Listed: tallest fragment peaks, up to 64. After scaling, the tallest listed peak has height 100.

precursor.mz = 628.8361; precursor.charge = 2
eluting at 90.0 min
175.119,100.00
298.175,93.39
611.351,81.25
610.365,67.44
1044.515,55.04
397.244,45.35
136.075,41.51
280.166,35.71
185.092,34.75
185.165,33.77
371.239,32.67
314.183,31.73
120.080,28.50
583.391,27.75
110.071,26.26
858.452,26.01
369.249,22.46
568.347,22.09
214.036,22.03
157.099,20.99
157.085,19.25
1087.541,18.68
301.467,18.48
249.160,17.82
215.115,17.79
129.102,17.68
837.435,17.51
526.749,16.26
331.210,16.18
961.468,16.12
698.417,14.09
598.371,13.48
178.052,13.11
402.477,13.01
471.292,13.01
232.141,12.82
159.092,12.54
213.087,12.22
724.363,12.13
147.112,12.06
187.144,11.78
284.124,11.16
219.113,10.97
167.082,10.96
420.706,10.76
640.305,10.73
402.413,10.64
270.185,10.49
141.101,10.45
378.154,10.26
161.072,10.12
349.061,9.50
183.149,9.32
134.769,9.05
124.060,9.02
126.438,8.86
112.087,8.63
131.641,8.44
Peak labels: [(175.119, "y1 +R"), (371.239, "y3 +PV"), (583.391, "y5 +LV"), (698.417, "y6 +D"), (858.452, "y7 +C(cam)"), (1044.515, "y9 +GE"), (270.185, "b3 +VLG"), (185.165, "a2"), (112.087, "imm. R-NH3")]
Suggested sequence: VLGEC(cam)DLVPVR
Est. probability: 99%
Residues the ladder does not order: V1-L2, L7-V8, P9-V10

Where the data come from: Sample organism: Sus scrofa domesticus. Proteins were subjected to digestion with trypsin. The instrument in this experiment was Q Exactive HF; ions were fragmented by HCD.